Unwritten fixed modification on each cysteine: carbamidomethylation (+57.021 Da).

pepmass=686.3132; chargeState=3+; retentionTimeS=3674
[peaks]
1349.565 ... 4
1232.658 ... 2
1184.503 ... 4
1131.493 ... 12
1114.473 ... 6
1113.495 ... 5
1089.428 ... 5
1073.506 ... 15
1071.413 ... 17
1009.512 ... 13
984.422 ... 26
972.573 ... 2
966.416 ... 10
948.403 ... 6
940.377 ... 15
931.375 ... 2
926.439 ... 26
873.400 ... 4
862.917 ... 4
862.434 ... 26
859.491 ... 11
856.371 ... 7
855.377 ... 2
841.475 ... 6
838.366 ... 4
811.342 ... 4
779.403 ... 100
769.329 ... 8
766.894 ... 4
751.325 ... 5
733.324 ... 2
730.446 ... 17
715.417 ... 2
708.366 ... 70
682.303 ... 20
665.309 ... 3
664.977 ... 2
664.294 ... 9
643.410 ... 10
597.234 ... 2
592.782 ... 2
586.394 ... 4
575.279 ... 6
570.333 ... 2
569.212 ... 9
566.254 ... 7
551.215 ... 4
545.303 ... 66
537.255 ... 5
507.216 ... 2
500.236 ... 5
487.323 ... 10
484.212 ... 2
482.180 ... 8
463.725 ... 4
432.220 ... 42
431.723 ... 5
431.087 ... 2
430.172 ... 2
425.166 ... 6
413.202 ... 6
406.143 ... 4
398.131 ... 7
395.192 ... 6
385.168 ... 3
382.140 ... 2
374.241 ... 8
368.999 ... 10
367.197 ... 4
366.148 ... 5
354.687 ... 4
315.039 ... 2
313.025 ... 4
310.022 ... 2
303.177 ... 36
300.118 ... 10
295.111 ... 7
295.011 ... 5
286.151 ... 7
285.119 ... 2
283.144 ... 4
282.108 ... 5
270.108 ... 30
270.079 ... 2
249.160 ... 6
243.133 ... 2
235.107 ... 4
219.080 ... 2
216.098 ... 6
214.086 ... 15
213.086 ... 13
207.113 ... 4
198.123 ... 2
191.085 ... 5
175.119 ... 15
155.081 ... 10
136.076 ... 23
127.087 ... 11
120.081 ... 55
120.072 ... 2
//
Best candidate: GPDPDSLSSQFM[Oxidation]AYIEQR (prob. 99%)
Calculated monoisotopic mass: 2055.9208 Da
Mass error: -1.5 ppm
Intensity explained: 73%
Protein match: DISP complex protein LRCH3 (LRCH3, Q96II8)
Protein positions: 395-412
Protein's organism: Homo sapiens
Residues whose order the peaks leave open: G1-P2, P4-L7
Explained peaks:
779.40	y6
708.37	y5
545.30	y4
120.08	Imm-F
432.22	y3
303.18	y2
270.11	b3
862.43	y7-CH4SO
984.42	b10
926.44	y7
136.08	Imm-Y
682.30	b7
1073.51	y8
175.12	y1
213.09	int. PD
1009.51	y8-CH4SO
1131.49	b11
127.09	a2
155.08	b2
966.42	b10-H2O
300.12	int. PDS
664.29	b7-H2O
769.33	b8
286.15	y2-NH3
295.11	int. FM[Oxidation]
856.37	b9
413.20	int. PDSL
216.10	int. SQ
425.17	int. PDPD
1114.47	b11-NH3
537.26	y8^2
500.24	int. PDSLS
366.15	int. FM[Oxidation]A
431.72	y7-CH4SO^2
282.11	int. PDS-H2O
751.33	b8-H2O
191.09	int. M[Oxidation]A-CO
235.11	int. AY
463.73	y7^2
1349.57	b13
207.11	int. AY-CO
354.69	y5^2
665.31	precursor-CH4SO^3 iso1
219.08	int. M[Oxidation]A
243.13	int. IE
382.14	int. M[Oxidation]AY
664.98	precursor-CH4SO^3

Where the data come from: Species of origin: Homo sapiens. Cleaved with trypsin. Fragmentation type: HCD.